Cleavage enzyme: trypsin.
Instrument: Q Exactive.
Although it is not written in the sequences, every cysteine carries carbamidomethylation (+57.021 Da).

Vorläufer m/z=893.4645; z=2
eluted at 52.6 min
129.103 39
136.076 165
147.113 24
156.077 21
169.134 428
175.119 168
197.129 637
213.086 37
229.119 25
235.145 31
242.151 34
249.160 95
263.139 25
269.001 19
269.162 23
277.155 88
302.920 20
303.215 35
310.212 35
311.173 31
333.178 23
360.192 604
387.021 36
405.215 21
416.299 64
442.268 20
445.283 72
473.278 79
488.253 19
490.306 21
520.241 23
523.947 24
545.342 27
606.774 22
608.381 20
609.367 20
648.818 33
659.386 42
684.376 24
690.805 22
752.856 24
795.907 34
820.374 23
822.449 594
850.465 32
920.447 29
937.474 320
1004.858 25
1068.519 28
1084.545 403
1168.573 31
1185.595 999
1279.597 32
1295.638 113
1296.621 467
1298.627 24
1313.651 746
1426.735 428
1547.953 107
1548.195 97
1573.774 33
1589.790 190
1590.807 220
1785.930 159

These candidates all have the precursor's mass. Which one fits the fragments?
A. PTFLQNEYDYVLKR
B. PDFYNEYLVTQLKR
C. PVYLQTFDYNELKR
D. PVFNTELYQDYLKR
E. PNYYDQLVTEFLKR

C (PVYLQTFDYNELKR). Matching the b and y ions to the spectrum gives 3 for A, 4 for B, 15 for C, 6 for D and 3 for E.

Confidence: secure
Annotated peaks: 136.076 imm. Y; 169.134 a2; 175.119 y1; 197.129 b2; 235.145 int. VY-CO; 242.151 int. LQ; 249.160 int. YL-CO; 263.139 int. VY; 277.155 int. YL; 303.215 y2; 360.192 b3; 405.215 int. YLQ; 416.299 y3; 445.283 a4; 473.278 b4; 520.241 int. YNEL; 545.342 y4; 648.818 y10-NH3^2+; 659.386 y5; 684.376 b6-H2O; 822.449 y6; 920.447 y7-NH3; 937.474 y7; 1084.545 y8; 1168.573 y9-NH3; 1185.595 y9; 1295.638 y10-H2O; 1296.621 y10-NH3; 1313.651 y10; 1426.735 y11; 1589.790 y12; 1785.930 prec